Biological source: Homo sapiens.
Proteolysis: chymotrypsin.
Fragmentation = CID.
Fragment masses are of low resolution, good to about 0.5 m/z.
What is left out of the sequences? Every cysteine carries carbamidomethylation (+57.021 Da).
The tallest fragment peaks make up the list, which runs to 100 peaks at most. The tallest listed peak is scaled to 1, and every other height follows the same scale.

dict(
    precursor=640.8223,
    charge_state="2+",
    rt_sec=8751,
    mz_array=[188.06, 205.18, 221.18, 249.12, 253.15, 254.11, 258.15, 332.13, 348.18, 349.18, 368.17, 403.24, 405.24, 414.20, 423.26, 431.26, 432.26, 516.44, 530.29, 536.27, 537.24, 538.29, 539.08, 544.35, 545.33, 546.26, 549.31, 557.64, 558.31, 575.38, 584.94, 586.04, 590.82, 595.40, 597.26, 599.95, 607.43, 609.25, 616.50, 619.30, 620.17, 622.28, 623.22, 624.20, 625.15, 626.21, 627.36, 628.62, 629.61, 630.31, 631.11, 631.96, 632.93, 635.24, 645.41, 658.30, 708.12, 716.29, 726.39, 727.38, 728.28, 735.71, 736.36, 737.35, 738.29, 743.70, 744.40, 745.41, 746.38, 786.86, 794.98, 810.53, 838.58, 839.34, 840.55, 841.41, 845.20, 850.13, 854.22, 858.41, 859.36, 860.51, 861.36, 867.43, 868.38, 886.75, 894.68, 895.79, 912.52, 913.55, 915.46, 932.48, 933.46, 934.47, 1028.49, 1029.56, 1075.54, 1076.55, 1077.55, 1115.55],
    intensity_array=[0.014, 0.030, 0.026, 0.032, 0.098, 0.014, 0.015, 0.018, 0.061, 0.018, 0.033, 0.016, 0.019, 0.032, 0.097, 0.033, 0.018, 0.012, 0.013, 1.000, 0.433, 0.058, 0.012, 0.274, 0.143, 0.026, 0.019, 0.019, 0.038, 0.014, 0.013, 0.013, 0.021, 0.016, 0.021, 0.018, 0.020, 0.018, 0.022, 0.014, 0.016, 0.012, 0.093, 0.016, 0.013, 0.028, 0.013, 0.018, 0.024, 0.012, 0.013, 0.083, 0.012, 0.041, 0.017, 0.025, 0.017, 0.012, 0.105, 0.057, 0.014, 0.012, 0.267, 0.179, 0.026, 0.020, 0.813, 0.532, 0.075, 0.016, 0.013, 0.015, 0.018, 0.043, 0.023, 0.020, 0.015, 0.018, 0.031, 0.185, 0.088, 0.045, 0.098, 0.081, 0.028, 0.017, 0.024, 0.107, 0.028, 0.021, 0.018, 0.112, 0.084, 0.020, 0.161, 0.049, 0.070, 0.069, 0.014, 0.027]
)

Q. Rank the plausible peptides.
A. LWNPM[Oxidation]SIGISF
Estimated probability: 95%
Other contenders: none in contention

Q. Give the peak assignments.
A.
253.15: y2 +SF
423.26: y4 +GI
536.27: y5 +I
623.22: y6 +S
867.43: y8 +PM[Oxidation]
414.20: b3 +LWN
658.30: b5 +PM[Oxidation]
858.41: b7 +SI
1028.49: b9 +GI
1115.55: b10 +S
348.18: y3-18
631.96: p-18^2
537.24: y5 13C
624.20: y6 13C
859.36: b7 13C
868.38: y8 13C
1029.56: b9 13C

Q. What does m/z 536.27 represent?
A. The peak at m/z 536.27 belongs to y5, i.e. the last 5 residues (IGISF), charge 1+.